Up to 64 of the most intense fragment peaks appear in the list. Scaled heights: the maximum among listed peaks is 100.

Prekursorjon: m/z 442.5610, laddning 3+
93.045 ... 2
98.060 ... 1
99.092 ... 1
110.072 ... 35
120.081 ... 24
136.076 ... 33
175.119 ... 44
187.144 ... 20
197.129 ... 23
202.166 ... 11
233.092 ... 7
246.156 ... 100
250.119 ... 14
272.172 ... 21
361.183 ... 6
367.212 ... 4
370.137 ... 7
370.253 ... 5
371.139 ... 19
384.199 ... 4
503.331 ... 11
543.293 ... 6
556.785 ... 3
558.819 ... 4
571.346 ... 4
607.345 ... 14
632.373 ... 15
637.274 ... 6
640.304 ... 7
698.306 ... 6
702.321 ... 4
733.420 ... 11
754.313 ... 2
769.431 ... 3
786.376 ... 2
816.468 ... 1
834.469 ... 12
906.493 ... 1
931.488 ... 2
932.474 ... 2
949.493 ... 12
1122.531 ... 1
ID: VNYDTTESKLR
How sure: confident
Mods: none
Formula: C56H92N16O21
Calculated monoisotopic mass: 1324.6623 Da
Error: -0.8 ppm
Intensity explained: 29%
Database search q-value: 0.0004
Protein match: U1 small nuclear ribonucleoprotein 70 kDa (Snrnp70, Q62376)
Taxon: Mus musculus
Precursor neutral mass: 1324.661 Da
Stretches of unproven order: V1-N2, S8-L10
Peak annotations: imm. Y (136.076) | y1 (175.119) | y6++ (367.212) | y4 (503.331) | y9++ (556.785) | y5 (632.373) | y6 (733.420) | y7 (834.469) | y8-H2O (931.488) | y8-NH3 (932.474) | y8 (949.493)

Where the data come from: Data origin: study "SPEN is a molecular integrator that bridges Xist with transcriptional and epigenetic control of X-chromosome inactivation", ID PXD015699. In terms of species, the sample is from Mus musculus. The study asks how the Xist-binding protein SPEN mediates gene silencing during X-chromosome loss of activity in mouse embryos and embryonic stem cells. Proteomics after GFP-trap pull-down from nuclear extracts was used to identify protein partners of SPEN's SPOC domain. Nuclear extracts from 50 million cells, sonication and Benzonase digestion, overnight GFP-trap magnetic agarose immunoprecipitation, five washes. Sample conditions: material: nuclear extract; extract: GFP-trap immunoprecipitate. Cleaved with trypsin. Acquired on Q Exactive HF-X with HCD.